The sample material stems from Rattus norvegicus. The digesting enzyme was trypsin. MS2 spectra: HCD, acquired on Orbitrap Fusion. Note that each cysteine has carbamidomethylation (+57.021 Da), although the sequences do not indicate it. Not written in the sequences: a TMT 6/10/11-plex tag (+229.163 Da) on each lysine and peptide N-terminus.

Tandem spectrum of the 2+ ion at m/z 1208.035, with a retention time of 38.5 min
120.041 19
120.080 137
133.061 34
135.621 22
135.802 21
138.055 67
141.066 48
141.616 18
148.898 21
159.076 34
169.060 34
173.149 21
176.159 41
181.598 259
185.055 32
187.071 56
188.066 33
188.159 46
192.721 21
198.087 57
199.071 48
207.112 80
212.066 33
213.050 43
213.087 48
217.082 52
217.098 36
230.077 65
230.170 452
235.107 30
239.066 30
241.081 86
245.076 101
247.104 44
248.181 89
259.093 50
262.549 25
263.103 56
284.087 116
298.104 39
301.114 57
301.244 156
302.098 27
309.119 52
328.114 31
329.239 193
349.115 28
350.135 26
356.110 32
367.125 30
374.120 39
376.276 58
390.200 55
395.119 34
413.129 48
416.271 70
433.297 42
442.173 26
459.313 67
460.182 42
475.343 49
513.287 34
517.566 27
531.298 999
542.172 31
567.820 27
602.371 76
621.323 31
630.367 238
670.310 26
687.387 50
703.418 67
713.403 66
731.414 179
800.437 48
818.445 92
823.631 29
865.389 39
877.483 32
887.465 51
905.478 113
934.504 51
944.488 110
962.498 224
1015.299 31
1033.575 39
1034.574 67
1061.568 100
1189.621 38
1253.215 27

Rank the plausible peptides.
VSDVTSSGVQSFDEEEGDANN
Confidence: very strong, 99%

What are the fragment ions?
imm(F) 120.080 | y1 133.061 | int. EG-CO 159.076 | int. EG-H2O 169.060 | int. EG 187.071 | int. SF-CO 207.112 | int. DE-CO 217.082 | int. SF-H2O 217.098 | y2-NH3 230.077 | tag ion 230.170 | int. SF 235.107 | int. EE-H2O 241.081 | int. DE 245.076 | y2 247.104 | int. EE 259.093 | int. FD 263.103 | int. EGD-H2O 284.087 | y3-NH3 301.114 | a1 301.244 | int. EGD 302.098 | b1 329.239 | int. SFD 350.135 | int. DEE-H2O 356.110 | int. DEE 374.120 | b2 416.271 | b3-H2O 513.287 | b3 531.298 | a4 602.371 | b4 630.367 | a5 703.418 | b5-H2O 713.403 | b5 731.414 | b6-H2O 800.437 | b6 818.445 | a7 877.483 | b7-H2O 887.465 | b7 905.478 | a8 934.504 | b8-H2O 944.488 | b8 962.498 | a9 1033.575 | b9 1061.568 | b10 1189.621

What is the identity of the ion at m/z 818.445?
The signal at m/z 818.445 is annotated b6: the first 6 residues (VSDVTS), charge 1+.

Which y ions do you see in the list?
y1 and y2.

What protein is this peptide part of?
Protein FAM131B (Fam131b, Q568Z1), residues 312 to 332.

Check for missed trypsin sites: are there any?
Count: 0.